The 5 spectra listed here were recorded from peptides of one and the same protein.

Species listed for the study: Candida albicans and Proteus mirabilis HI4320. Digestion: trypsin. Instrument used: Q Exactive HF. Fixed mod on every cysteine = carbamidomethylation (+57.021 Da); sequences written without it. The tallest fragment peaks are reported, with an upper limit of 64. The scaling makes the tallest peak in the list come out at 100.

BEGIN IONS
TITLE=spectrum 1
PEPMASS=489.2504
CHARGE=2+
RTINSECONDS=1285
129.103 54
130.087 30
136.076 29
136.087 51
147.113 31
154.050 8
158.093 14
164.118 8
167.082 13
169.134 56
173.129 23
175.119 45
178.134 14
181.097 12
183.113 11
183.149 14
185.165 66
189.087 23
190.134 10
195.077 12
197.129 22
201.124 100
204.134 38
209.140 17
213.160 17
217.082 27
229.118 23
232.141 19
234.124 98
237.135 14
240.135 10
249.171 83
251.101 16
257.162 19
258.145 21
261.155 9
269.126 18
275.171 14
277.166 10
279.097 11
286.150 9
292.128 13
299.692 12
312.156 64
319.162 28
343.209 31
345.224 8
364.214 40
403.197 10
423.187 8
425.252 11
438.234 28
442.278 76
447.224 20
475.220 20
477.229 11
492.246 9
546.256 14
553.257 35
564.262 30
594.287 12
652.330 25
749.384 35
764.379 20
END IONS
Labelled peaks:
147.113: y1
275.171: y2
438.234: y3
553.257: y4
652.330: y5
749.384: y6
229.118: b2
129.103: y1-H2O
130.087: y1-NH3
257.162: y2-H2O
258.145: y2-NH3
201.124: a2
312.156: internal-PVD
475.220: internal-PVDY
136.076: imm(Y)
Peptide candidates: {"VEPVDYQK": "99%"}

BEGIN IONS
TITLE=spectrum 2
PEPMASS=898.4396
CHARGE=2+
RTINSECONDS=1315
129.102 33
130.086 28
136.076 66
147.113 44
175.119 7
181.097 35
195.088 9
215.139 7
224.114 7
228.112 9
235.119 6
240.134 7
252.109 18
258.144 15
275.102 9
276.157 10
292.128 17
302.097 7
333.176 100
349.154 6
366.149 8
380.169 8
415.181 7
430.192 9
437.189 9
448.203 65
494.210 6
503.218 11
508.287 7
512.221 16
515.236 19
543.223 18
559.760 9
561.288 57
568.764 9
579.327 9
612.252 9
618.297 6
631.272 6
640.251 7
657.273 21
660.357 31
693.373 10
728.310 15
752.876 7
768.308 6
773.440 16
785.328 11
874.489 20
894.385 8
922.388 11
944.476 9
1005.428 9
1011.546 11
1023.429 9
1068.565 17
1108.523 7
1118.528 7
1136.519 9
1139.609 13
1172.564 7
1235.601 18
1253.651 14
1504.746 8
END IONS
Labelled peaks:
147.113: y1
276.157: y2
333.176: y3
448.203: y4
561.288: y5
660.357: y6
773.440: y7
874.489: y8
1011.546: y9
1068.565: y10
1139.609: y11
1253.651: y12
1504.746: y15
752.876: y15^2
292.128: b2
349.154: b3
543.223: b5
657.273: b6
728.310: b7
785.328: b8
922.388: b9
1023.429: b10
512.221: b10^2
1136.519: b11
568.764: b11^2
1235.601: b12
618.297: b12^2
129.102: y1-H2O
130.086: y1-NH3
258.144: y2-H2O
430.192: y4-H2O
275.102: b2-NH3
640.251: b6-NH3
768.308: b8-NH3
1005.428: b10-H2O
503.218: b10-H2O^2
559.760: b11-H2O^2
515.236: a5
1108.523: a11
195.088: internal-GH
215.139: internal-TL
224.114: internal-HN-CO
252.109: internal-HN
302.097: internal-DGE
366.149: internal-GGHN
380.169: internal-QGGH
415.181: internal-IDGE
136.076: imm(Y)
Peptide candidates: {"YQGGHNAGHTLVIDGEK": "99%"}

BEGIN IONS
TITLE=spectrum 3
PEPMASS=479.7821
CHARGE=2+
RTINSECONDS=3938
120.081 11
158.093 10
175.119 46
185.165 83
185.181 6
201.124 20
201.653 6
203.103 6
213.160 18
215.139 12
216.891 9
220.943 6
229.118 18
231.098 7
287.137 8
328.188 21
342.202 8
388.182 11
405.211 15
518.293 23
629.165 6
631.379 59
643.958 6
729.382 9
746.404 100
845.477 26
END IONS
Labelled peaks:
175.119: y1
405.211: y3
518.293: y4
631.379: y5
746.404: y6
845.477: y7
213.160: b2
328.188: b3
158.093: y1-NH3
287.137: y2-NH3
388.182: y3-NH3
729.382: y6-NH3
185.165: a2
201.124: internal-DL-CO
203.103: internal-TE-CO
215.139: internal-LT
229.118: internal-DL
231.098: internal-TE
342.202: internal-DLL
Peptide candidates: {"IVDLLTER": "99%"}

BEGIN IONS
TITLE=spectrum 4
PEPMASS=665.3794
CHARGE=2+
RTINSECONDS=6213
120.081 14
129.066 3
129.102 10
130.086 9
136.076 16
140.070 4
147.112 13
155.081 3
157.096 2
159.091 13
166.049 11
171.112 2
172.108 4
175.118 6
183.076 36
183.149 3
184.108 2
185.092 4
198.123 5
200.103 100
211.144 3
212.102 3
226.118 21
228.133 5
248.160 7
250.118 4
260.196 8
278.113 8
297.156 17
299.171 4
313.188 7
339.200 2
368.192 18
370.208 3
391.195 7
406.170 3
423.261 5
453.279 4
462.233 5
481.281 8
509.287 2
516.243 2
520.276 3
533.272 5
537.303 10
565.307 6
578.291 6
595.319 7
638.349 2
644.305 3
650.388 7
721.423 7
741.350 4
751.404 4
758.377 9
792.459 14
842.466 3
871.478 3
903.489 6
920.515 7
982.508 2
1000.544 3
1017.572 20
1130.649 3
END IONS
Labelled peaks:
147.112: y1
260.196: y2
423.261: y3
537.303: y4
650.388: y5
721.423: y6
792.459: y7
920.515: y8
1017.572: y9
509.287: y9^2
1130.649: y10
200.103: b2
313.188: b3
129.102: y1-H2O
130.086: y1-NH3
520.276: y4-NH3
903.489: y8-NH3
1000.544: y9-NH3
183.076: b2-NH3
172.108: a2
183.149: internal-LP-CO
198.123: internal-PQ-CO
211.144: internal-LP
226.118: internal-PQ
228.133: internal-LN
250.118: internal-NY-CO
278.113: internal-NY
297.156: internal-PQA
299.171: internal-ALN
339.200: internal-QLP
368.192: internal-PQAA
370.208: internal-AALN
391.195: internal-LNY
462.233: internal-ALNY
595.319: internal-PQAALN
136.076: imm(Y)
Peptide candidates: {"AQLPQAALNYIK": "99%"}

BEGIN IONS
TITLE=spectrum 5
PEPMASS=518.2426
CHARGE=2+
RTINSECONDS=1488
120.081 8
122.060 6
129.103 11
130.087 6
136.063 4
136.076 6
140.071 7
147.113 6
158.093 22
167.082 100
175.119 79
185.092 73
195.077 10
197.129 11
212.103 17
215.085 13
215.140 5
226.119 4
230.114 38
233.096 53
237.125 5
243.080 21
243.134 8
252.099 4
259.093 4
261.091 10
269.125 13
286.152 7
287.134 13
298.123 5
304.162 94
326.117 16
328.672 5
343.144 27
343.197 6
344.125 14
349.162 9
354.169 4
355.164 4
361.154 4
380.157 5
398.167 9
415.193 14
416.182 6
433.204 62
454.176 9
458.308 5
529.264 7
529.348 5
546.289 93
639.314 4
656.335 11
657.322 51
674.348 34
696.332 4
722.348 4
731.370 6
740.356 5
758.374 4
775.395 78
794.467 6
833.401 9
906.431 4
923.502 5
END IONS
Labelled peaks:
175.119: y1
304.162: y2
433.204: y3
546.289: y4
674.348: y5
775.395: y6
906.431: y7
261.091: b2
158.093: y1-NH3
286.152: y2-H2O
287.134: y2-NH3
415.193: y3-H2O
416.182: y3-NH3
529.264: y4-NH3
656.335: y5-H2O
657.322: y5-NH3
328.672: y5-H2O^2
758.374: y6-NH3
243.080: b2-H2O
344.125: b3-H2O
233.096: a2
212.103: internal-TQ-H2O
215.140: internal-LE-CO
230.114: internal-TQ
243.134: internal-LE
259.093: internal-EE
343.144: internal-MTQ-H2O
343.197: internal-TQL
361.154: internal-MTQ
Peptide candidates: {"EMTQLEER": "99%"}
Likely co-fragmented peptide: ASTAYHEAGHAIIGR/3 at m/z 518.60, with y4 458.308, y5 529.348, y8 794.467, y9 923.502

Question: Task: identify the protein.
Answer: Adenylosuccinate synthetase (purA, B4F271, Proteus mirabilis).

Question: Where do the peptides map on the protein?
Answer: IVDLLTER (20-27), YQGGHNAGHTLVIDGEK (34-50), EMTQLEER (83-90), VEPVDYQK (179-186), AQLPQAALNYIK (390-401).

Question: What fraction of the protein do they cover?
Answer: Out of 432 residues, 53; that is 12%.